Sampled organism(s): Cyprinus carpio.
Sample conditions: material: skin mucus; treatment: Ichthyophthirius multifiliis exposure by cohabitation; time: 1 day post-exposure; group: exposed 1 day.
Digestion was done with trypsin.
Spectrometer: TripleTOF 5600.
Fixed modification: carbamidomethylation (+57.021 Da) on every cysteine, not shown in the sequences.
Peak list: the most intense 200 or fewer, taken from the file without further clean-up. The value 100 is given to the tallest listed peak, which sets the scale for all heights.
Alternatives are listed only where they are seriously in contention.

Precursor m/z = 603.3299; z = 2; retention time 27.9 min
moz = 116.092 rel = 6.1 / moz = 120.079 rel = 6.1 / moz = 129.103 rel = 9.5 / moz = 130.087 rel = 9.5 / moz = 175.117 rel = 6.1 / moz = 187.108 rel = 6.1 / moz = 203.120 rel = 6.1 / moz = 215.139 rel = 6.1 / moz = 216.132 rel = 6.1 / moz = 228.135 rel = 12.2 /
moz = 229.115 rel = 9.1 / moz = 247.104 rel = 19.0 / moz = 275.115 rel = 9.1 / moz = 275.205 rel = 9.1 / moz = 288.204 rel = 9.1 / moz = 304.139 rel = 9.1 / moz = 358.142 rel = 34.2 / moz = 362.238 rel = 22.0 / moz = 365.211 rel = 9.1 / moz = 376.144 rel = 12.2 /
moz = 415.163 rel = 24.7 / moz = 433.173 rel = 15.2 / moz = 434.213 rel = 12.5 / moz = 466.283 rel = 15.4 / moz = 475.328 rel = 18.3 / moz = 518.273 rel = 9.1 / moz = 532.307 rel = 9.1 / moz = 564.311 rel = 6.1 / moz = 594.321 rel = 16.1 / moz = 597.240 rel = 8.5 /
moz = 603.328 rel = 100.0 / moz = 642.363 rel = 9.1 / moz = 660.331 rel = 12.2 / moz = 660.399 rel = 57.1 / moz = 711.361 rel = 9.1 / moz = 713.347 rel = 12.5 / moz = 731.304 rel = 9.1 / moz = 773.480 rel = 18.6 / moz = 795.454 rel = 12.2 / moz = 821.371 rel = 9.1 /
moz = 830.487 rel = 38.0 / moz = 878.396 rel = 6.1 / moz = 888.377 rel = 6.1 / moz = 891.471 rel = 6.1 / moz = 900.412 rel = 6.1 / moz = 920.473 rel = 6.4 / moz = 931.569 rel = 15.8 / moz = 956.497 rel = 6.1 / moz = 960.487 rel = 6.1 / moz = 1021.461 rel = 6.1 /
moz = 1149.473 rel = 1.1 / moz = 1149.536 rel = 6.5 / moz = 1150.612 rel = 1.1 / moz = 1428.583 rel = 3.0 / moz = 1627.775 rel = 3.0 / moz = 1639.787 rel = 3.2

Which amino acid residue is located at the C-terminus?
Lysine (K).

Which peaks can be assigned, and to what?
  275.205 y2
  362.238 y3
  475.328 y4
  660.399 y6
  773.480 y7
  931.569 y9
  466.283 y9(2+)
  376.144 b3
  433.173 b4
  129.103 y1-H2O
  130.087 y1-NH3
  358.142 b3-H2O
  415.163 b4-H2O
  247.104 a2
  594.321 p-H2O(2+)
  603.328 p(2+)
  216.132 int. SK
  228.135 int. IN

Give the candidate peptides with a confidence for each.
[Gln->pyro-Glu]-QYTGINAISKK - secure, 99%